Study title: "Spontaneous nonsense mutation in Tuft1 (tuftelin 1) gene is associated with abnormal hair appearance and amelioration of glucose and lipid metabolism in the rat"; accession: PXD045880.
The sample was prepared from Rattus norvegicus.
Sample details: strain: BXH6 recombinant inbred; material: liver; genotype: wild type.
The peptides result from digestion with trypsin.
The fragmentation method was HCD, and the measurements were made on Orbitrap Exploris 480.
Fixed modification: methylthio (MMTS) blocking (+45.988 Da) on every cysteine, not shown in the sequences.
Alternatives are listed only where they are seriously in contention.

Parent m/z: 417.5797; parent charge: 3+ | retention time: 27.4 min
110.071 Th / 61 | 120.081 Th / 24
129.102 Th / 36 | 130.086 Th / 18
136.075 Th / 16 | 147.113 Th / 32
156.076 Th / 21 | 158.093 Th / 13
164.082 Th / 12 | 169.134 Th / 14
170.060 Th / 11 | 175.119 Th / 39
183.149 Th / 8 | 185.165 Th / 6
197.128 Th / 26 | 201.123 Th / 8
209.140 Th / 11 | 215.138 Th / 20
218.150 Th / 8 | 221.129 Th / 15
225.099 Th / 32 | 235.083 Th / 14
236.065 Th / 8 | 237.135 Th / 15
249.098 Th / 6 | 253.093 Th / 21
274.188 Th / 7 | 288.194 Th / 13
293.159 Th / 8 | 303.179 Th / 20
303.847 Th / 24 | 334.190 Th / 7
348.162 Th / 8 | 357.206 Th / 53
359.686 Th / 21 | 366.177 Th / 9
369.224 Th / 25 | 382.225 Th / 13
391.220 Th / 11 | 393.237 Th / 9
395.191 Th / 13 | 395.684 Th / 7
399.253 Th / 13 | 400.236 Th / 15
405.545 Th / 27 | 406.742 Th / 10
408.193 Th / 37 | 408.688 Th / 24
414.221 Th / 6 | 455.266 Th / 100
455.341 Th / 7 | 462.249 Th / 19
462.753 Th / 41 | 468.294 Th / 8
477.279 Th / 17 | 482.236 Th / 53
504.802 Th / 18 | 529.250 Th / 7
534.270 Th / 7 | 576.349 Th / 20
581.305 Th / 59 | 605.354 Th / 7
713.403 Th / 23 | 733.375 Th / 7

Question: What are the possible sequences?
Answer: EIVPVHVSSRK [0.99]

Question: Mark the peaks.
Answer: 110.071 = H immonium; 129.102 = y1-H2O; 130.086 = y1-NH3; 147.113 = y1; 215.138 = a2; 303.847 = y8(3+); 334.190 = PVH internal; 357.206 = y6(2+); 406.742 = y7(2+); 455.266 = y8(2+); 477.279 = y4; 504.802 = y9(2+); 576.349 = y5; 713.403 = y6